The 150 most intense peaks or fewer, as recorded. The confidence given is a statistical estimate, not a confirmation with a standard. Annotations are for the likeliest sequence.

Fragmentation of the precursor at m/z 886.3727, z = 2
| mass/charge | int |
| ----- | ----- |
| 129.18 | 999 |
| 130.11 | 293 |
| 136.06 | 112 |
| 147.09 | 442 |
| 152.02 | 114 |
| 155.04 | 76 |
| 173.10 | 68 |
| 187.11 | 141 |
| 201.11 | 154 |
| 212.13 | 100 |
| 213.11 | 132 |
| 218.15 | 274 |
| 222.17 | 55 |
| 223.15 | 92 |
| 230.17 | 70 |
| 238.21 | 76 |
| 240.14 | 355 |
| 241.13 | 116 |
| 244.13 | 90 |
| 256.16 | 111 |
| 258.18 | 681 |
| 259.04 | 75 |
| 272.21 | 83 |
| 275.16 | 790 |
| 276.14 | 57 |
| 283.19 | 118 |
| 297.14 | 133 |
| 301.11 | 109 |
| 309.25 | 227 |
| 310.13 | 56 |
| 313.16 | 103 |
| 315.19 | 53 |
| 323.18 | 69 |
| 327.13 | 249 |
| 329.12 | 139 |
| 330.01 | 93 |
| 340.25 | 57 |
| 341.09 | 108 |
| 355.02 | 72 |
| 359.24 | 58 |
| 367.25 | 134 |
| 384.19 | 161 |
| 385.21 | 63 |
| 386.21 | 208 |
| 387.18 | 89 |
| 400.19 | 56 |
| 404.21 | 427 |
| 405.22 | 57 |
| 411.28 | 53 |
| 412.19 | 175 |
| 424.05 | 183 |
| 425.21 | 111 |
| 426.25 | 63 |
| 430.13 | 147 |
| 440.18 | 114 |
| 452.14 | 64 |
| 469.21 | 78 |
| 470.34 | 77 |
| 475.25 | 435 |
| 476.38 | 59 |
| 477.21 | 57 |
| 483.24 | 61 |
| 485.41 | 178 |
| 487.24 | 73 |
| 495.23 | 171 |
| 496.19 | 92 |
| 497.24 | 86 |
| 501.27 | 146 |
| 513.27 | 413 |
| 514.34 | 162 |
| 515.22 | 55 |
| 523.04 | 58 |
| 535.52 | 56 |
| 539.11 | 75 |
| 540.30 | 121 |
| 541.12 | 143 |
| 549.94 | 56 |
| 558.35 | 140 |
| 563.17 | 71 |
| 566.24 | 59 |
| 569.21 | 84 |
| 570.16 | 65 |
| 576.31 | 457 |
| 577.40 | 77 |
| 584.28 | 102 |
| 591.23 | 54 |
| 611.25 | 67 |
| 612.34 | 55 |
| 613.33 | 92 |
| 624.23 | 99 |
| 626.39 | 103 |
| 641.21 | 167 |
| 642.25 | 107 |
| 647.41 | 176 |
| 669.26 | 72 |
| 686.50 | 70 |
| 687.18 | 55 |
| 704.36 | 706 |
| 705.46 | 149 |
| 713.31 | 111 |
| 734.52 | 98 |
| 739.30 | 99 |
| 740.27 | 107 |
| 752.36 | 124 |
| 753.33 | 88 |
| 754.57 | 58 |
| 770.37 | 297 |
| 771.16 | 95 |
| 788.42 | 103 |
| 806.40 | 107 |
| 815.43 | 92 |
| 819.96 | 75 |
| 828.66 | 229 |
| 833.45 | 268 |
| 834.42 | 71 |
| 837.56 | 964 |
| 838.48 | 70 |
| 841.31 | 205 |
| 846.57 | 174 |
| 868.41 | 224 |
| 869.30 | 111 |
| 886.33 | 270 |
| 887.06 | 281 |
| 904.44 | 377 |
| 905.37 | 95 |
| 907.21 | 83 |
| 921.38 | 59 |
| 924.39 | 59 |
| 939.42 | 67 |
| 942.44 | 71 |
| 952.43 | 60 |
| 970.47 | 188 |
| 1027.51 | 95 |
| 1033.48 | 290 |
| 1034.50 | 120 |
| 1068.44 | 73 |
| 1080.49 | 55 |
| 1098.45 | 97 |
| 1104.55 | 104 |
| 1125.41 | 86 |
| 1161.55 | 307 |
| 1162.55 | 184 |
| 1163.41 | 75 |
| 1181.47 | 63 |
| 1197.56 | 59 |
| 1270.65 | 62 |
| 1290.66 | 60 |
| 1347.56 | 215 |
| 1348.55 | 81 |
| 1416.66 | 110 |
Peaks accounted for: [(147.09, "y1+ +K"), (275.16, "y2+ +K"), (404.21, "y3+ +E"), (258.18, "b3+ +AGE"), (329.12, "b4+ +A"), (430.13, "b5+ +T"), (501.27, "b6+ +A"), (558.35, "b7+ +G"), (687.18, "b8+ +E"), (386.21, "y3-H2O+"), (611.25, "y5-NH3+"), (739.30, "y6-H2O+"), (868.41, "y8-NH3+"), (1068.44, "y10-NH3+"), (1416.66, "y15-H3PO4+"), (240.14, "b3-H2O+"), (412.19, "b5-H2O+"), (483.24, "b6-H2O+"), (540.30, "b7-H2O+"), (669.26, "b8-H2O+"), (1270.65, "b15-H3PO4+"), (230.17, "a3+"), (301.11, "a4+"), (129.18, "b2+ or y1-H2O+"), (740.27, "b9-H2O+ or y6-NH3+"), (837.56, "p-H3PO4++"), (405.22, "y3+ M+1")]
Rank 1: AGEATAGEAEAGEGS[Phospho]EKK (0.98)
Mass error: -0.0 ppm | Intensity explained: 31% | Cleavages seen: 9 of 17 | Residues the ladder does not order: A1-E3, A9-S15

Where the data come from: The sample was obtained from Mus musculus. The instrument in this experiment was Orbitrap Fusion Lumos. Low-resolution MS/MS; allow 0.5 m/z on fragment masses.